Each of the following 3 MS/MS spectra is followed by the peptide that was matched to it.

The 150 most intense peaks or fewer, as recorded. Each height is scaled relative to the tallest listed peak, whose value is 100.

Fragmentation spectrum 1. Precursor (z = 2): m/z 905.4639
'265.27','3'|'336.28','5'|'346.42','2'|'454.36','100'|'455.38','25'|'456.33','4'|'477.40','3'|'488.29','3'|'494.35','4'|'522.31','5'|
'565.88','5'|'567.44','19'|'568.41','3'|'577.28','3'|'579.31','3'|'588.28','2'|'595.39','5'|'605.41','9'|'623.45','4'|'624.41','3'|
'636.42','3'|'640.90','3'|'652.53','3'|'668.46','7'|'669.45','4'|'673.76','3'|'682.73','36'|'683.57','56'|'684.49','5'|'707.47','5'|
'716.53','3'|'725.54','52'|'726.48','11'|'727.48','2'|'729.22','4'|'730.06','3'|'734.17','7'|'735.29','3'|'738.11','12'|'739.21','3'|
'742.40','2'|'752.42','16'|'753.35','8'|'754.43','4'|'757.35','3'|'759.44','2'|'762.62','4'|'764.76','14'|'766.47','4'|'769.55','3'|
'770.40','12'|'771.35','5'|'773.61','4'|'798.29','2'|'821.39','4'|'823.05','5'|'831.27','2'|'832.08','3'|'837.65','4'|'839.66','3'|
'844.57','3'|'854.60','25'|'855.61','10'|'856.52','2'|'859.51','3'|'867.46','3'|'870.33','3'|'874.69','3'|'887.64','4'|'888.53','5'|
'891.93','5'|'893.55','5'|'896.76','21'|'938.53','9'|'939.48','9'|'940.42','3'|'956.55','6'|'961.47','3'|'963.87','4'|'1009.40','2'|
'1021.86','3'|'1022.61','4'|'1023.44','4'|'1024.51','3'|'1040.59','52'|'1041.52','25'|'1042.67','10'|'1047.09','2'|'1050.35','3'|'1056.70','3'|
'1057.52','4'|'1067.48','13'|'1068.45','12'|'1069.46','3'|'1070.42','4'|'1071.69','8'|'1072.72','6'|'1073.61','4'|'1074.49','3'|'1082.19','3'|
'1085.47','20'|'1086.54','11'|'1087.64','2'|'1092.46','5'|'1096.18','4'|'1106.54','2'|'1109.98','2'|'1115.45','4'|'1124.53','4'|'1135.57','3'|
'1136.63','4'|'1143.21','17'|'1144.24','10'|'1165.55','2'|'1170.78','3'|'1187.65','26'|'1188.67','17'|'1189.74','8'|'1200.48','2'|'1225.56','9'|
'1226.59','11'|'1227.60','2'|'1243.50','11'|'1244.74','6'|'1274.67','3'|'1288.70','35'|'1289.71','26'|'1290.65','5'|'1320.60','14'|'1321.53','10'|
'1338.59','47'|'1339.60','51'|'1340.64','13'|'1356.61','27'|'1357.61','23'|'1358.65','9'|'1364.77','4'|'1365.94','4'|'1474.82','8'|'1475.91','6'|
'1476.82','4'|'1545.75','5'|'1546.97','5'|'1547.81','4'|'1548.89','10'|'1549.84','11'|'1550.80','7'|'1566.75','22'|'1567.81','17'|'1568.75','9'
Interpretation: TYAWTFWEGTIPLPK
Confidence: near certain, 99%
Intensity explained: 57%
Matched peaks: {"265.27": "b(2)", "336.28": "b(3)", "454.36": "y(4)", "455.38": "y(4) 13C", "494.35": "a(4)", "522.31": "b(4)", "567.44": "y(5)", "568.41": "y(5) 13C", "595.39": "a(5)", "605.41": "b(5)-H2O", "668.46": "y(6)", "707.47": "y(7)-H2O", "725.54": "y(7)", "726.48": "y(7) 13C", "738.11": "y(12)²⁺", "742.40": "a(6)", "752.42": "b(6)-H2O", "753.35": "b(6)-H2O 13C", "770.40": "b(6)", "771.35": "b(6) 13C", "854.60": "y(8)", "855.61": "y(8) 13C", "896.76": "precursor-H2O²⁺", "938.53": "b(7)-H2O", "956.55": "b(7)", "1022.61": "y(9)-H2O", "1040.59": "y(9)", "1041.52": "y(9) 13C", "1057.52": "a(8)", "1067.48": "b(8)-H2O", "1085.47": "b(8)", "1086.54": "b(8) 13C", "1124.53": "b(9)-H2O", "1187.65": "y(10)", "1188.67": "y(10) 13C", "1225.56": "b(10)-H2O", "1243.50": "b(10)", "1288.70": "y(11)", "1289.71": "y(11) 13C", "1338.59": "b(11)-H2O", "1356.61": "b(11)", "1357.61": "b(11) 13C", "1474.82": "y(12)", "1475.91": "y(12) 13C", "1545.75": "y(13)", "1566.75": "b(13)", "1567.81": "b(13) 13C"}

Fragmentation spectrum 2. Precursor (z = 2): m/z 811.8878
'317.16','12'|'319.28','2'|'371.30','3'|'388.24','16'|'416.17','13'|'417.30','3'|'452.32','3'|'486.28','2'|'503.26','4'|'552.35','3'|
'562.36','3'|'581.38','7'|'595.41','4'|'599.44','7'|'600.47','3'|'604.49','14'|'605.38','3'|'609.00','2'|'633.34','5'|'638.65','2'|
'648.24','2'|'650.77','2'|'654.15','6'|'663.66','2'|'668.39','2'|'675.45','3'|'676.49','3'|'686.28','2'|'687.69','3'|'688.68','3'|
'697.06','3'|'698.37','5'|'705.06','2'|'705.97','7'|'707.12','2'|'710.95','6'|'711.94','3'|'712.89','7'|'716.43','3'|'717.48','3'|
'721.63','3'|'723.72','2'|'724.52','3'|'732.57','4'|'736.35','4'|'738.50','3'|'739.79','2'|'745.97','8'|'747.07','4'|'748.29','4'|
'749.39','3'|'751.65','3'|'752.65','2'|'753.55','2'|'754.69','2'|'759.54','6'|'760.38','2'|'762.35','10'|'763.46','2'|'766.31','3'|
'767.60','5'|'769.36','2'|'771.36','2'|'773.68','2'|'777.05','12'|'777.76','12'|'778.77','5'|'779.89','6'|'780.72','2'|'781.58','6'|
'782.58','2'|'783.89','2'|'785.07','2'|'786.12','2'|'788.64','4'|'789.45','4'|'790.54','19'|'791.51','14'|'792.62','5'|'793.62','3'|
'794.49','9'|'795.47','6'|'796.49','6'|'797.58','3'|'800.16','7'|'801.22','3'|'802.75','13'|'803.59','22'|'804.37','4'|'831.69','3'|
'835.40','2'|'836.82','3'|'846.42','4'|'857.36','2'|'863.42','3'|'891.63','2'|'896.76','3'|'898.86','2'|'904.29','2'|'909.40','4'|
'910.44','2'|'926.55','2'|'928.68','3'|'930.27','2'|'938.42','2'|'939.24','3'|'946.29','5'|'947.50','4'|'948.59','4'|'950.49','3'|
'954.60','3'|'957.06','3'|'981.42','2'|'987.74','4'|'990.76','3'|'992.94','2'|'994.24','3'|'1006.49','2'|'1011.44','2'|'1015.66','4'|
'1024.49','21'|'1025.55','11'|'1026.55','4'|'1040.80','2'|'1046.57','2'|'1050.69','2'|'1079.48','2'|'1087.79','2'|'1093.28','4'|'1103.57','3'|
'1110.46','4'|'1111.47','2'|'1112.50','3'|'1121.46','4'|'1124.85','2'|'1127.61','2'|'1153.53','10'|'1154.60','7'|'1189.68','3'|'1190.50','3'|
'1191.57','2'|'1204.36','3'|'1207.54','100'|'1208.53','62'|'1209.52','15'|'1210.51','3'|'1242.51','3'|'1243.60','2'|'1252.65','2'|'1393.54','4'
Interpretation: MANVPYTNVHDSFK
Confidence: near certain, 99%
Intensity explained: 32%
Matched peaks: {"317.16": "b(3)", "388.24": "a(4)", "416.17": "b(4)", "417.30": "b(4) 13C", "604.49": "y(10)²⁺", "633.34": "y(5)", "777.05": "b(7)", "802.75": "precursor-H2O²⁺", "846.42": "y(7)", "1127.61": "b(10)", "1207.54": "y(10)", "1208.53": "y(10) 13C", "1242.51": "b(11)", "1243.60": "b(11) 13C"}

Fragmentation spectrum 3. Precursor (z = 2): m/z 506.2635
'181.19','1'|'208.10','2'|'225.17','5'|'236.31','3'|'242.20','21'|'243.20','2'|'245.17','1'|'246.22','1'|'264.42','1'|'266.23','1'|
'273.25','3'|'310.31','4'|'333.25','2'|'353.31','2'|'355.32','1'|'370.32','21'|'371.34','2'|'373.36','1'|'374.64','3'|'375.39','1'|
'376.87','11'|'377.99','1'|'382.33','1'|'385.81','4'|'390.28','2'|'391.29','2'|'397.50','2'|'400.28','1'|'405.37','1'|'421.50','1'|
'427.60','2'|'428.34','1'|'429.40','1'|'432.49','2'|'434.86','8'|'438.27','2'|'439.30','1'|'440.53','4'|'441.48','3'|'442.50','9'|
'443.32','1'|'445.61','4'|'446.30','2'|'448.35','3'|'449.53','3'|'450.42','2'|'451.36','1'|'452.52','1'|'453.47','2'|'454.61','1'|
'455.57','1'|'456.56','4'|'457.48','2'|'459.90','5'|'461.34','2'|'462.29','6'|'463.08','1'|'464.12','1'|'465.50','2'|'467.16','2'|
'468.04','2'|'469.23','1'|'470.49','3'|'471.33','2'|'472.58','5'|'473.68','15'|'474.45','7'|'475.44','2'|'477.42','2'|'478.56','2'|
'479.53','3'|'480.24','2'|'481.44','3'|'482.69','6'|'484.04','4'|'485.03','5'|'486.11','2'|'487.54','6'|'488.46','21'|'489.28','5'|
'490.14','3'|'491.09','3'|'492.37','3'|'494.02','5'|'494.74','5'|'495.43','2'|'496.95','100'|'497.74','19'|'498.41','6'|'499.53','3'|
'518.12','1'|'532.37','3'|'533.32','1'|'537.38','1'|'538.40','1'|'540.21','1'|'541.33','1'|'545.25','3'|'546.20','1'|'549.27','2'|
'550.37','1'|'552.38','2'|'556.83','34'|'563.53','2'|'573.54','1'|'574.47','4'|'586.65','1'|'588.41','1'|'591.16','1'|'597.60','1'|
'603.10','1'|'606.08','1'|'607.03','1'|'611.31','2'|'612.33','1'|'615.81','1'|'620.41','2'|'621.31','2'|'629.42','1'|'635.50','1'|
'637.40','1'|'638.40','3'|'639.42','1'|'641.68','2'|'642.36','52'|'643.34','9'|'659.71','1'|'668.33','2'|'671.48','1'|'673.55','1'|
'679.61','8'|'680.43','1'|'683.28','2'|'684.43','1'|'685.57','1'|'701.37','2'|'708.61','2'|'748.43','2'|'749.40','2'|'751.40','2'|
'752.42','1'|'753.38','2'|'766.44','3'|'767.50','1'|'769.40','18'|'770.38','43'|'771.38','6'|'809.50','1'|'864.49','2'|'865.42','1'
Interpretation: LQQPPDSAR
Confidence: near certain, 99%
Intensity explained: 42%
Matched peaks: {"225.17": "b(2)-NH3", "242.20": "b(2)", "370.32": "b(3)", "371.34": "b(3) 13C", "376.87": "y(7)-H2O²⁺", "448.35": "y(4)", "496.95": "precursor-H2O²⁺", "545.25": "y(5)", "546.20": "y(5) 13C", "642.36": "y(6)", "643.34": "y(6) 13C", "748.43": "b(7)-H2O", "753.38": "y(7)-NH3", "766.44": "b(7)", "767.50": "b(7) 13C", "770.38": "y(7)", "771.38": "y(7) 13C"}

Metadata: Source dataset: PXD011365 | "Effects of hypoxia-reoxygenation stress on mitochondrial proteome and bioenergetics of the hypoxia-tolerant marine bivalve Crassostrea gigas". Sample: Magallana gigas. Recorded for this sample: material: gill mitochondria; extract: phosphoprotein-enriched mitochondrial proteins. The protein sample was treated with trypsin for digestion. Fragments were measured at unit resolution, so match them within 0.5 m/z.